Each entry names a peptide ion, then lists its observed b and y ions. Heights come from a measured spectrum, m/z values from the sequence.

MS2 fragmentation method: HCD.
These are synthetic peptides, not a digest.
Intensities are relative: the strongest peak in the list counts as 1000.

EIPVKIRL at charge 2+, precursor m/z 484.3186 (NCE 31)
(132.102, 10) "y1"
(243.134, 70) "b2"
(265.195, 20) "y4^2"
(288.203, 20) "y2"
(314.729, 20) "y5^2"
(363.255, 1000) "y6^2"
(401.287, 90) "y3"
(418.771, 20) "b7^2"
(419.797, 20) "y7^2"
(529.382, 380) "y4"
(628.450, 170) "y5"
(725.503, 720) "y6"

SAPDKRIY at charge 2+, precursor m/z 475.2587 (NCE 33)
(159.076, 100) "b2"
(182.081, 40) "y1"
(347.698, 20) "y5^2"
(396.224, 1000) "y6^2"
(431.743, 70) "y7^2"
(451.266, 40) "y3"
(579.361, 400) "y4"
(694.388, 260) "y5"
(791.441, 320) "y6"

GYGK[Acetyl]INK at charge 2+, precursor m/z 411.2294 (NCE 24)
(147.113, 40) "y1"
(221.092, 150) "b2"
(261.156, 110) "y2"
(278.114, 10) "b3"
(301.187, 30) "y5^2"
(374.240, 90) "y3"
(382.719, 120) "y6^2"
(448.219, 40) "b4"
(544.345, 50) "y4"
(601.367, 1000) "y5"

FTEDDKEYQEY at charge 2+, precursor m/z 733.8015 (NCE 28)
(182.081, 1000) "y1"
(249.123, 927) "b2"
(311.124, 218) "y2"
(378.166, 73) "b3"
(439.182, 146) "y3"
(493.193, 127) "b4"
(514.714, 36) "b8^2"
(578.743, 164) "b9^2"
(602.246, 36) "y4"
(608.220, 146) "b5"
(643.265, 146) "b10^2"
(736.315, 164) "b6"
(859.383, 146) "y6"
(865.357, 400) "b7"
(974.410, 291) "y7"
(1028.421, 491) "b8"
(1089.437, 491) "y8"
(1156.479, 636) "b9"
(1218.480, 873) "y9"
(1285.522, 218) "b10"
(1319.527, 309) "y10"

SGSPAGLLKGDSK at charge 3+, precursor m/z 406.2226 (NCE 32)
(145.061, 660) "b2"
(147.113, 280) "y1"
(232.093, 160) "b3"
(234.145, 1000) "y2"
(267.648, 20) "y5^2"
(324.190, 30) "y6^2"
(349.172, 30) "y3"
(380.732, 20) "y7^2"
(406.193, 500) "y4"
(409.243, 150) "y8^2"
(444.761, 240) "y9^2"
(493.287, 660) "y10^2"
(534.288, 340) "y5"
(536.803, 110) "y11^2"
(647.372, 320) "y6"
(760.456, 90) "y7"
(817.478, 490) "y8"
(888.515, 450) "y9"
(985.568, 40) "y10"

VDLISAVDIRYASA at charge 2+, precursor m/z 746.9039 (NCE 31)
(177.087, 120) "y2"
(215.103, 180) "b2"
(248.124, 20) "y3"
(328.187, 700) "b3"
(441.271, 70) "b4"
(528.303, 30) "b5"
(567.289, 100) "y5"
(599.340, 50) "b6"
(680.373, 400) "y6"
(795.400, 270) "y7"
(813.435, 20) "b8"
(894.468, 310) "y8"
(965.505, 260) "y9"
(1052.537, 1000) "y10"
(1082.620, 30) "b10"
(1165.621, 190) "y11"
(1245.684, 20) "b11"
(1278.705, 30) "y12"
(1316.721, 40) "b12"
(1393.732, 10) "y13"

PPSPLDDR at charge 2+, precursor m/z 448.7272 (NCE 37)
(175.119, 530) "y1"
(195.113, 110) "b2"
(282.145, 100) "b3"
(290.146, 1000) "y2"
(308.158, 480) "y5^2"
(351.674, 40) "y6^2"
(400.201, 70) "y7^2"
(405.173, 160) "y3"
(492.282, 10) "b5"
(518.257, 180) "y4"
(607.309, 70) "b6"
(615.310, 780) "y5"
(702.342, 460) "y6"
(722.336, 10) "b7"
(799.394, 680) "y7"

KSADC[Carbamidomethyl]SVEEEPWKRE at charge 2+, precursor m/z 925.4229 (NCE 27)
(402.198, 600) "b4"
(715.389, 800) "y5"
(817.859, 200) "y13^2"
(844.431, 200) "y6"
(851.896, 200) "b14^2"
(861.375, 1000) "y14^2"
(973.474, 200) "y7"
(1102.516, 400) "y8"

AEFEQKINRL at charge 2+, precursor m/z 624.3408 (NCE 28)
(201.087, 270) "b2"
(288.203, 60) "y2"
(348.155, 150) "b3"
(386.245, 50) "y6^2"
(402.246, 260) "y3"
(450.767, 80) "y7^2"
(477.198, 120) "b4"
(515.330, 360) "y4"
(524.301, 1000) "y8^2"
(558.793, 190) "b9^2"
(588.822, 150) "y9^2"
(605.257, 70) "b5"
(643.425, 350) "y5"
(733.352, 40) "b6"
(771.484, 430) "y6"
(846.436, 90) "b7"
(900.526, 280) "y7"
(960.479, 20) "b8"
(1047.595, 270) "y8"

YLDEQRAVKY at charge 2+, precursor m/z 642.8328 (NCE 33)
(182.081, 60) "y1"
(277.155, 160) "b2"
(310.176, 310) "y2"
(392.182, 90) "b3"
(403.196, 30) "b6^2"
(438.714, 50) "b7^2"
(447.246, 30) "y7^2"
(504.759, 80) "y8^2"
(552.296, 50) "b9^2"
(561.301, 200) "y9^2"
(636.383, 60) "y5"
(764.441, 190) "y6"
(805.384, 80) "b6"
(876.421, 210) "b7"
(893.484, 260) "y7"
(975.489, 540) "b8"
(1008.511, 1000) "y8"
(1103.584, 70) "b9"
(1121.595, 240) "y9"

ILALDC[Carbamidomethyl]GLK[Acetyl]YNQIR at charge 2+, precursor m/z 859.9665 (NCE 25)
(175.119, 200) "y1"
(227.175, 530) "b2"
(288.203, 180) "y2"
(298.213, 840) "b3"
(411.297, 140) "b4"
(416.262, 180) "y3"
(517.293, 10) "y8^2"
(526.324, 220) "b5"
(530.305, 470) "y4"
(597.308, 150) "y9^2"
(654.822, 110) "y10^2"
(686.354, 80) "b6"
(693.368, 870) "y5"
(711.364, 380) "y11^2"
(743.376, 160) "b7"
(746.882, 580) "y12^2"
(803.424, 160) "y13^2"
(856.460, 150) "b8"
(863.473, 740) "y6"
(976.557, 180) "y7"
(1026.565, 230) "b9"
(1033.579, 650) "y8"
(1189.629, 100) "b10"
(1193.609, 670) "y9"
(1303.672, 40) "b11"
(1308.636, 1000) "y10"
(1421.721, 320) "y11"
(1431.730, 70) "b12"
(1492.758, 380) "y12"
(1544.814, 60) "b13"

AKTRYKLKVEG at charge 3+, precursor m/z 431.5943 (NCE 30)
(200.139, 80) "b2"
(205.082, 30) "y2"
(229.148, 10) "b4^2"
(304.150, 50) "y3"
(374.727, 40) "b6^2"
(431.269, 50) "b7^2"
(495.316, 70) "b8^2"
(496.798, 30) "y8^2"
(544.851, 90) "b9^2"
(547.322, 1000) "y9^2"
(609.372, 20) "b10^2"
(611.369, 250) "y10^2"
(673.424, 20) "y6"
(748.446, 20) "b6"
(836.488, 20) "y7"
(861.531, 20) "b7"

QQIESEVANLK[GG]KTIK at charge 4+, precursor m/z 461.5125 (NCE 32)
(147.113, 240) "y1"
(257.124, 220) "b2"
(260.197, 90) "y2"
(343.885, 10) "y8^3"
(361.245, 100) "y3"
(366.242, 30) "y5^2"
(370.208, 220) "b3"
(376.908, 20) "y9^3"
(422.784, 140) "y6^2"
(479.806, 350) "y7^2"
(489.340, 110) "y4"
(499.251, 120) "b4"
(515.324, 1000) "y8^2"
(564.859, 630) "y9^2"
(586.283, 70) "b5"
(629.380, 120) "y10^2"
(672.896, 130) "y11^2"
(715.326, 110) "b6"
(731.477, 220) "y5"
(737.417, 30) "y12^2"
(844.561, 110) "y6"
(958.604, 100) "y7"
(1029.641, 60) "y8"